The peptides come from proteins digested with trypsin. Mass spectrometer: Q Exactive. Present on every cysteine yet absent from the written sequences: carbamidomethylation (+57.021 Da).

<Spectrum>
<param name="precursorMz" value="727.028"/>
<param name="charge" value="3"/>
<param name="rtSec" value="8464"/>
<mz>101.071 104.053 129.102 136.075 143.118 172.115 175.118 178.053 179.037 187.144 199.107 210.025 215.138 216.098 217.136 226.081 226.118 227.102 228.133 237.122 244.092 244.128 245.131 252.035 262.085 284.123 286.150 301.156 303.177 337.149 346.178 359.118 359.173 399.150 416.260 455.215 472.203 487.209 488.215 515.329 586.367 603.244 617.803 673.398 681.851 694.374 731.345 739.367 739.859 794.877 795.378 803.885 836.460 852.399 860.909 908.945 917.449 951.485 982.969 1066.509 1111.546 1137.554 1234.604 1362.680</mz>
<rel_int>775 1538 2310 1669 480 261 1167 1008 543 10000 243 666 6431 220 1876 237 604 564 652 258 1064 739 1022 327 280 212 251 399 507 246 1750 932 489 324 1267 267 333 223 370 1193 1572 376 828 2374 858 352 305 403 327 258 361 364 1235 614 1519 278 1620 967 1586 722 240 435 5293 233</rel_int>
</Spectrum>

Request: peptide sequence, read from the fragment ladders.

Precursor at m/z 727.028 and 3+, hence neutral mass 2178.062 Da.

In the y series, reading runs from the C-terminus and begins at water plus a proton (19.018):
y1 175.118: +156.100 = R
y2 303.177: +128.059 = Q
y3 416.260: +113.083 = L/I
y4 515.329: +99.069 = V
y5 586.367: +71.038 = A
y6 673.398: +87.031 = S
y7 836.460: +163.062 = Y
y8 951.485: +115.025 = D
y9 1066.509: +115.024 = D
y10 1137.554: +71.045 = A
y11 1234.604: +97.050 = P
From the last y ion up to MH+: 944.47 = an unresolved gap

Starting from a proton (1.007), the b series reads from the N-terminus:
b2 215.138: +214.131 = possibly L/I + T
b3 346.178: +131.040 = M

Across the two ladders, b 346.178 to the complement of y 1234.604: 599.29 = an unresolved gap

Together the steps give [214.131 Da]M[599.29 Da]PADDYSAVLQR, with each open stretch written as its mass. L stands for leucine or isoleucine, which have the same mass.

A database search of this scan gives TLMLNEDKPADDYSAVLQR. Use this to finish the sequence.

Gap 214.131 -> TL (214.132)
Gap 599.29 -> LNEDK (599.291)
The peptide's calculated mass is 2178.063 Da.

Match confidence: 0.99
Fragment ions:
187.144 a2
215.138 b2
1234.604 y11
673.398 y6
217.136 internal LM-CO
346.178 b3
136.075 imm Y
917.449 y16(2+)
982.969 y17(2+)
586.367 y5
104.053 imm M
860.909 y15(2+)
416.260 y3
836.460 y7
515.329 y4
175.118 y1
244.092 internal NE
245.131 internal LM
951.485 y8
359.118 internal NED
681.851 y12(2+)
617.803 y11(2+)
101.071 imm Q
244.128 internal DK
1066.509 y9
228.133 internal LN
852.399 y15-NH3(2+)
303.177 y2
359.173 internal MLN
1137.554 y10
739.367 y13(2+)
488.215 internal MLNE
803.885 y14(2+)
795.378 y14-NH3(2+)
472.203 internal LNED
399.150 internal PADD
908.945 y16-NH3(2+)
794.877 y14-H2O(2+)
286.150 y2-NH3
226.081 internal NE-H2O
487.209 internal NEDK
216.098 internal NE-CO
284.123 internal PAD